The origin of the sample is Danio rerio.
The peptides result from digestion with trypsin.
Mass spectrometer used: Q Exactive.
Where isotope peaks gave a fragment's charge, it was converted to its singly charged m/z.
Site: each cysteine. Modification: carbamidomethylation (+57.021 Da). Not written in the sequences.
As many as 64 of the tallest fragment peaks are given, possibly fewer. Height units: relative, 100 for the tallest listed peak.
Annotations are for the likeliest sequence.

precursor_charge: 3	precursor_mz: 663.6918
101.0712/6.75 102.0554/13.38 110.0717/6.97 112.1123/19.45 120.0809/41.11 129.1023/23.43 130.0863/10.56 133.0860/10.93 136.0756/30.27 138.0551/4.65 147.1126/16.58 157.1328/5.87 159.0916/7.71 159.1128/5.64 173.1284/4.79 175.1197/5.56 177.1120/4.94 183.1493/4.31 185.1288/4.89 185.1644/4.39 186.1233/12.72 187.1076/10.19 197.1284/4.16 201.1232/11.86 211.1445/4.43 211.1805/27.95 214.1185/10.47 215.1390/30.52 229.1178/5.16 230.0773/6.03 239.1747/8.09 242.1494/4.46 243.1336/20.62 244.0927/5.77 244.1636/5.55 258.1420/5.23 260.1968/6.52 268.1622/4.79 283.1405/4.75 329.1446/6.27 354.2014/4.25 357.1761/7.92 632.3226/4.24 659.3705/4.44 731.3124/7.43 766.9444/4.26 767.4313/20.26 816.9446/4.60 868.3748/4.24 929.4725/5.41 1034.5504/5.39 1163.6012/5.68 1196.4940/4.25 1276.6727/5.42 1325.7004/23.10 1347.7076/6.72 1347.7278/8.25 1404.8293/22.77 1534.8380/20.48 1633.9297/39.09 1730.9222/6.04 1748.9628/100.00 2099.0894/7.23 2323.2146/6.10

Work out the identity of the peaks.
m/z 102.0554: imm(E)
m/z 120.0809: imm(F)
m/z 129.1023: y1-18
m/z 130.0863: y1-17
m/z 147.1126: y1
m/z 215.1390: a2
m/z 243.1336: b2
m/z 258.1420: internal SVA
m/z 260.1968: y2
m/z 357.1761: b3
m/z 659.3705: y5
m/z 816.9446: y14^2+
m/z 929.4725: y16-18^2+
m/z 1034.5504: y8
m/z 1163.6012: y9
m/z 1276.6727: y10
m/z 1347.7278: y11

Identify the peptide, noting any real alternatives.
1. LENVSVALEFLDRENIK (99%)

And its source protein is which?
Filamin-B isoform X1 (flnba, A0AC58GU10), residues 77 to 93.